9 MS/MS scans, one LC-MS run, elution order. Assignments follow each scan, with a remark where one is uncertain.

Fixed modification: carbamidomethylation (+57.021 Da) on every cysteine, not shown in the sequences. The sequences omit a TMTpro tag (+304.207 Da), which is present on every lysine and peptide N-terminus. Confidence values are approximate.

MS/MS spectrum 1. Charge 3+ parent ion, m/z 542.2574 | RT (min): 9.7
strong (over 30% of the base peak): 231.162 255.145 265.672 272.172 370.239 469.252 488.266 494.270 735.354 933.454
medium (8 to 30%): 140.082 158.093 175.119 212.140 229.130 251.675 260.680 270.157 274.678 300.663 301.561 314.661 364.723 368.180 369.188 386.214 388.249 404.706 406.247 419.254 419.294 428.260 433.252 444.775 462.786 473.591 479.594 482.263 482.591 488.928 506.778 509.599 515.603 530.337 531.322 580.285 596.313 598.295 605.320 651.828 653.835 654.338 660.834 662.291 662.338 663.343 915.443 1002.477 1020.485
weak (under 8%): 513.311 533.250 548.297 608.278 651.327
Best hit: RS(+79.97)PTHEM(+15.99)NPR (confidence 90%); or RSPT(+79.97)HEM(+15.99)NPR (confidence 10%)
Annotated peaks for the leading candidate: 175.119 y1; 272.172 y2; 386.214 y3; 533.250 y4; 662.291 y5; 231.162 b1(2+); 314.661 b2(2+); 158.093 y1-NH3; 255.145 y2-NH3; 369.188 y3-NH3; 469.252 y4-CH4SO; 598.295 y5-CH4SO; 735.354 y6-CH4SO; 933.454 y8-CH4SO; 530.337 b2-H3PO4; 265.672 b2-H3PO4(2+); 364.723 b4-H3PO4(2+); 404.706 b4-H2O(2+); 433.252 b5-H3PO4(2+); 509.599 parent-H3PO4(3+)

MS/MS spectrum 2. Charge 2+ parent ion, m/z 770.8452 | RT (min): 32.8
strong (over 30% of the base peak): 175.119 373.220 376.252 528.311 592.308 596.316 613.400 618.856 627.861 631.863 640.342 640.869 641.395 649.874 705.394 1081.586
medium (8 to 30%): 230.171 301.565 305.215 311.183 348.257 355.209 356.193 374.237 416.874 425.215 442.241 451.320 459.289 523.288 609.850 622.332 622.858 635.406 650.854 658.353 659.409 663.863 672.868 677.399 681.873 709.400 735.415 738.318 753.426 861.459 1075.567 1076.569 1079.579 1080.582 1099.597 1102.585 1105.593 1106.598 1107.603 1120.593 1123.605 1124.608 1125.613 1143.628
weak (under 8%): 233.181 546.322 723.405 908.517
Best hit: AM(+15.99)S(+79.97)IPTS(+79.97)PTR (confidence 98%)
Annotated peaks: 175.119 y1; 373.220 y3; 738.318 y6; 376.252 b1; 523.288 b2; 355.209 y3-H2O; 356.193 y3-NH3; 442.241 y4-H3PO4; 640.342 y6-H3PO4; 753.426 y7-H3PO4; 459.289 b2-CH4SO; 592.308 b3-H3PO4; 705.394 b4-H3PO4; 348.257 a1; 305.215 intact tag

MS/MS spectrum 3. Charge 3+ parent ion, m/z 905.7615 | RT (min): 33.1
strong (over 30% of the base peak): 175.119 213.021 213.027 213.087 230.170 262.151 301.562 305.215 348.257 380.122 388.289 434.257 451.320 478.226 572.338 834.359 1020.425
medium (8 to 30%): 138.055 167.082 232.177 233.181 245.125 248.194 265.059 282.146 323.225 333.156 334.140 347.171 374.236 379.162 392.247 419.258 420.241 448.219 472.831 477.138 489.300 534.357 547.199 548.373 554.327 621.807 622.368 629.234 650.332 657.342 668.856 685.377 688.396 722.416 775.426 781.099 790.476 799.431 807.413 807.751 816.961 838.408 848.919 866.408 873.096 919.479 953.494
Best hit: ESESEAKLDGETAS(+79.97)DSESR (confidence 55%); or ESESEAKLDGET(+79.97)ASDSESR (confidence 35%)
Annotated peaks for the leading candidate: 175.119 y1; 262.151 y2; 478.226 y4; 434.257 b1; 650.332 b3; 866.408 b5; 685.377 b7(2+); 799.431 b9(2+); 245.125 y2-NH3; 834.359 y8-H3PO4; 1020.425 y10-H3PO4; 838.408 a5; 873.096 parent-H3PO4(3+); 305.215 intact tag

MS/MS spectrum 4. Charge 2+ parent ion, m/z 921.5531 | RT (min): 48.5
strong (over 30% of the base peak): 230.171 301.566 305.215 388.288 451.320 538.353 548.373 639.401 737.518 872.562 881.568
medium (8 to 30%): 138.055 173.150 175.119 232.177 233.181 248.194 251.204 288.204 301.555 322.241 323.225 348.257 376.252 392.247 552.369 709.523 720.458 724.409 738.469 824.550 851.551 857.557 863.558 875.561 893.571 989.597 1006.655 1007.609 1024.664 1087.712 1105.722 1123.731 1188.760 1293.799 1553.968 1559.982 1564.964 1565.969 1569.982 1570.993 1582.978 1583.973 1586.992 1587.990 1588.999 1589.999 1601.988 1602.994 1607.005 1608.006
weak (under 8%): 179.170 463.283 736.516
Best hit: KSS(+79.97)LVTSK (confidence 98%)
Annotated peaks: 451.320 y1; 538.353 y2; 639.401 y3; 738.469 y4; 851.551 y5; 737.518 b1; 824.550 b2; 720.458 y4-H2O; 1007.609 y7-H3PO4; 893.571 b3-H3PO4; 1006.655 b4-H3PO4; 1105.722 b5-H3PO4; 1293.799 b7-H3PO4; 709.523 a1; 872.562 parent-H3PO4(2+); 305.215 intact tag

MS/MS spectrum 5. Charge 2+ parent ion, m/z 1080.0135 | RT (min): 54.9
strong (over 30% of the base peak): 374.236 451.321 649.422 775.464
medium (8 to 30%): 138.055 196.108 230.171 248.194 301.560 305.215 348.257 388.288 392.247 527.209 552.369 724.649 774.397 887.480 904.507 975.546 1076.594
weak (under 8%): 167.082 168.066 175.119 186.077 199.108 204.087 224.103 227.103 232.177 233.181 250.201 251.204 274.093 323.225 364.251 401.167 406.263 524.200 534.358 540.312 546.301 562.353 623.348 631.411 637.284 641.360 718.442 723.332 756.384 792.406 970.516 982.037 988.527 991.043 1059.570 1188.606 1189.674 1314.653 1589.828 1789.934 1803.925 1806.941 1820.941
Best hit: S(+79.97)PSTDITAEGS(+79.97)PTK (confidence 75%); or SPS(+79.97)TDITAEGS(+79.97)PTK (confidence 10%); or SPST(+79.97)DITAEGS(+79.97)PTK (confidence 10%)
Annotated peaks for the leading candidate: 451.321 y1; 552.369 y2; 649.422 y3; 534.358 y2-H2O; 631.411 y3-H2O; 718.442 y4-H3PO4; 775.464 y5-H3PO4; 904.507 y6-H3PO4; 975.546 y7-H3PO4; 1076.594 y8-H3PO4; 1189.674 y9-H3PO4; 1589.828 y13-H3PO4; 774.397 b5-H3PO4; 887.480 b6-H3PO4; 988.527 b7-H3PO4; 1059.570 b8-H3PO4; 1188.606 b9-H3PO4; 401.167 internal PSTD; 305.215 intact tag

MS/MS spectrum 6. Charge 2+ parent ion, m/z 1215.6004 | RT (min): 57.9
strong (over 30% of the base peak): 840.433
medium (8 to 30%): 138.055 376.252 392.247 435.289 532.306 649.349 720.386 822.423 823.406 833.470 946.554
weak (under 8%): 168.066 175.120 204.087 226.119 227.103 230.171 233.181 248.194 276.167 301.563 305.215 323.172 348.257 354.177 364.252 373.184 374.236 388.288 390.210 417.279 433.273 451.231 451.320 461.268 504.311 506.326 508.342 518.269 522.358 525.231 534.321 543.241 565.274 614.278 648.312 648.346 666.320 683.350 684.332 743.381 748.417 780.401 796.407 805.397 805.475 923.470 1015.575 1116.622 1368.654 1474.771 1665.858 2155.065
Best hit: AGTDALLSTSTST(+79.97)PPQQNTR (confidence 70%); or AGTDALLS(+79.97)TSTSTPPQQNTR (confidence 15%); or AGTDALLST(+79.97)STSTPPQQNTR (confidence 5%)
Annotated peaks for the leading candidate: 175.120 y1; 276.167 y2; 390.210 y3; 518.269 y4; 743.381 y6; 840.433 y7; 376.252 b1; 433.273 b2; 534.321 b3; 649.349 b4; 720.386 b5; 833.470 b6; 946.554 b7; 373.184 y3-NH3; 822.423 y7-H2O; 823.406 y7-NH3; 923.470 y8-H3PO4; 1015.575 b8-H2O; 1116.622 b9-H2O; 348.257 a1; 506.326 a3; 805.475 a6; 226.119 internal PQ; 323.172 internal PPQ; 354.177 internal PQQ; 451.231 internal PPQQ; 565.274 internal PPQQN; 666.320 internal PPQQNT; 305.215 intact tag

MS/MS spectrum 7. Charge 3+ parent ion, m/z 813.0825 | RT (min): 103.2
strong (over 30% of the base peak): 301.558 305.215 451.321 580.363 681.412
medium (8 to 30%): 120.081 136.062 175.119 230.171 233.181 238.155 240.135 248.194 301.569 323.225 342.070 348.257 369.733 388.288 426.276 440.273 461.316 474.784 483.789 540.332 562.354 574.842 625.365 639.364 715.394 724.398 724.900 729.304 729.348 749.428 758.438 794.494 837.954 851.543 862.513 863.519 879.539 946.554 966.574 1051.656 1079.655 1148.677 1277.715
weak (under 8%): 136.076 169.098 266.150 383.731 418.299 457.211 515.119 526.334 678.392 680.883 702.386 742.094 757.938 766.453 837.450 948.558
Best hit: RYAALSLS(+79.97)ETS(+79.97)LTEK (confidence 90%); or RYAALSLS(+79.97)ET(+79.97)SLTEK (confidence 10%)
Annotated peaks for the leading candidate: 451.321 y1; 580.363 y2; 681.412 y3; 794.494 y4; 461.316 b1; 766.453 b4; 383.731 b4(2+); 879.539 b5; 440.273 b5(2+); 966.574 b6; 483.789 b6(2+); 1079.655 b7; 540.332 b7(2+); 562.354 y2-H2O; 863.519 y5-H3PO4; 678.392 b3-NH3; 749.428 b4-NH3; 862.513 b5-NH3; 948.558 b6-H2O; 474.784 b6-H2O(2+); 1148.677 b8-H3PO4; 574.842 b8-H3PO4(2+); 1277.715 b9-H3PO4; 639.364 b9-H3PO4(2+); 851.543 a5; 1051.656 a7; 136.076 imm. Y; 305.215 intact tag

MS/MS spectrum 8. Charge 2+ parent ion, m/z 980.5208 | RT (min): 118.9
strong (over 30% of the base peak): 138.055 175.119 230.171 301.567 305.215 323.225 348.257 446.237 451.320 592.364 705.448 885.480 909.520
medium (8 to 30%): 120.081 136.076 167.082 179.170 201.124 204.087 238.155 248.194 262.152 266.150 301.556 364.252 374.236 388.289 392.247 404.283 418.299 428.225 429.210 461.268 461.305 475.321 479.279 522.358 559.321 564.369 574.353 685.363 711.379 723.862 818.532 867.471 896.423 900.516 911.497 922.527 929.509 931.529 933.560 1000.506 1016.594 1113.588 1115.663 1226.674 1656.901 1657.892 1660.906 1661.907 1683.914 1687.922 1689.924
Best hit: SSLLLDT(+79.97)VTSIPSSR (confidence 80%); or SSLLLDTVTS(+79.97)IPSSR (confidence 15%); or SSLLLDTVT(+79.97)SIPSSR (confidence 5%)
Annotated peaks for the leading candidate: 175.119 y1; 262.152 y2; 446.237 y4; 559.321 y5; 392.247 b1; 479.279 b2; 592.364 b3; 705.448 b4; 818.532 b5; 933.560 b6; 428.225 y4-H2O; 429.210 y4-NH3; 929.509 y9-H3PO4; 461.268 b2-H2O; 574.353 b3-H2O; 1016.594 b7-H3PO4; 1115.663 b8-H3PO4; 364.252 a1; 564.369 a3; 931.529 parent-H3PO4(2+); 305.215 intact tag

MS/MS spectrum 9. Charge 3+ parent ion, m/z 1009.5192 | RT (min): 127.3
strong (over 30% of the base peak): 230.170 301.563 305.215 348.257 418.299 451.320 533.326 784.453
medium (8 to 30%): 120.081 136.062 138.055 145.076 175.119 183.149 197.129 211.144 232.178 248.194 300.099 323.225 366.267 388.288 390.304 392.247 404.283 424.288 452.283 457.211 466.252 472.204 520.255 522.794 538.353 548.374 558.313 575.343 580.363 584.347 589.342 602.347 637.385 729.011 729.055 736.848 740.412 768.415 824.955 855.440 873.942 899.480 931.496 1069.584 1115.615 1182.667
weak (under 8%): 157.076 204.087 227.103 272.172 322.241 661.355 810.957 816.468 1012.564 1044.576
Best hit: IDS(+79.97)KDS(+79.97)TSELLGLDFGEK (confidence 25%); or IDS(+79.97)KDSTS(+79.97)ELLGLDFGEK (confidence 20%); or IDSKDS(+79.97)TS(+79.97)ELLGLDFGEK (confidence 15%); or IDS(+79.97)KDST(+79.97)SELLGLDFGEK (confidence 15%)
Annotated peaks for the leading candidate: 451.320 y1; 580.363 y2; 637.385 y3; 784.453 y4; 899.480 y5; 1012.564 y6; 1069.584 y7; 1182.667 y8; 418.299 b1; 533.326 b2; 602.347 b3-H3PO4; 575.343 b5-H3PO4(2+); 873.942 b10-H3PO4(2+); 390.304 a1; 120.081 imm. F; 305.215 intact tag

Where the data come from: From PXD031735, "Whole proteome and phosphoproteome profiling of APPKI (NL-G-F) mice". Origin (species): Mus musculus. Brain proteome and phosphoproteome of APP knock-in (NL-G-F) mice were profiled with TMT labelling and compared with wild type controls to understand molecular changes in amyloid pathology. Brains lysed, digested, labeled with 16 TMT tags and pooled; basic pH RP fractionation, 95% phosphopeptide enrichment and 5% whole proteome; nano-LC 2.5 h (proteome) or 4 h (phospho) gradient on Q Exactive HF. Sample conditions: material: brain. Peptides were generated by digestion with trypsin. Acquisition details: instrument Q Exactive HF, fragmentation HCD.